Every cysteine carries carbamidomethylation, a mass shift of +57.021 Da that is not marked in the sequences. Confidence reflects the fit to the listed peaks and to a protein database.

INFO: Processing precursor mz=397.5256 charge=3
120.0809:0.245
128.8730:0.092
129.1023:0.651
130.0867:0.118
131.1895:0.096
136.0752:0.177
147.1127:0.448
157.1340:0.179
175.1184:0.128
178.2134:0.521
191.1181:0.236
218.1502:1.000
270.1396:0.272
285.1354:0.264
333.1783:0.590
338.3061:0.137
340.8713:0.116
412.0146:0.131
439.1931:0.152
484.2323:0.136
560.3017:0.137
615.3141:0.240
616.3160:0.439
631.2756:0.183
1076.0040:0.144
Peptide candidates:
1) AFHQM[+15.9949]NLDAK [99%]
Modified residues: oxidation on M5
Monoisotopic mass: 1189.5550 Da
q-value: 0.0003
Protein match: Carboxylic ester hydrolase (LOC113500905, A0A7E5WAE0)
Observed mass: 1189.555 Da
Residues the ladder does not order: A1-Q4, N6-L7
Peaks accounted for:
m/z 120.0809: F immonium
m/z 129.1023: y1-H2O
m/z 130.0867: y1-NH3
m/z 147.1127: y1
m/z 191.1181: a2
m/z 218.1502: y2
m/z 285.1354: int FH
m/z 333.1783: y3
m/z 484.2323: b4
m/z 560.3017: y5
m/z 631.2756: b5

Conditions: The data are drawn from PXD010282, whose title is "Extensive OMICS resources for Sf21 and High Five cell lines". Species listed for the study: Spodoptera frugiperda and Trichoplusia ni. Experimental condition: strain: High Five; material: cells; extract: tryptic peptides, high pH reversed-phase prefractionated; method: MaxQuant Andromeda peak list, HCD FTMS. The protease used was trypsin. Note that fragments of known charge are reported as if singly charged.